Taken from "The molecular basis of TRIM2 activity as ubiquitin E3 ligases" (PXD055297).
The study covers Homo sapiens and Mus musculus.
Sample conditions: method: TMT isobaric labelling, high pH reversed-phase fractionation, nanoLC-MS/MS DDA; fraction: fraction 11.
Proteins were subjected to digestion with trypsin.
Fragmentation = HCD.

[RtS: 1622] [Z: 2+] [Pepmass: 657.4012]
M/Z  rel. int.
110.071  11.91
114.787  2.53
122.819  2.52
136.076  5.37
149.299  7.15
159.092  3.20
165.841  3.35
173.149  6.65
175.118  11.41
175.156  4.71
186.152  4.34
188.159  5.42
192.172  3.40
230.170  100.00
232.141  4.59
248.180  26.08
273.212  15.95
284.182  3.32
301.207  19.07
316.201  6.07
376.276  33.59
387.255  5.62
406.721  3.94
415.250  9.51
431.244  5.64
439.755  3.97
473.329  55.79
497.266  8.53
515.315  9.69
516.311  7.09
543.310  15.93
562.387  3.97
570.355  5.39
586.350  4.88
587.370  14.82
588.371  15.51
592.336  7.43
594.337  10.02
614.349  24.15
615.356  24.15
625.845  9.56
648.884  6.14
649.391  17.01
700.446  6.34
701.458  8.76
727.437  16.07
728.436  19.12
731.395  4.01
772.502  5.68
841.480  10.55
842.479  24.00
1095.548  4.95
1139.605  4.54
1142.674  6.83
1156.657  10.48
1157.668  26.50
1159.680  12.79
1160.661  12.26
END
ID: [TMT6plex]-ANQAINPK[TMT6plex], probability 0.99
PTMs: a TMT 6/10/11-plex tag on the N-terminus and a TMT 6/10/11-plex tag on K8
Chemical formula: C52[13C]8H102N14[15N]2O16
Calculated mass: 1312.7869 Da
Intensity explained: 49%
Bonds covered: 7 of 7
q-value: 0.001
Cleavage: one end was not made by the enzyme
Ion assignments: 376.276 y1 | 473.329 y2 | 587.370 y3 | 700.446 y4 | 301.207 b1 | 415.250 b2 | 543.310 b3 | 614.349 b4 | 727.437 b5 | 841.480 b6 | 570.355 y3-NH3 | 273.212 a1 | 387.255 a2 | 515.315 a3 | 586.350 a4 | 648.884 p-NH3++ | 230.170 cleaved tag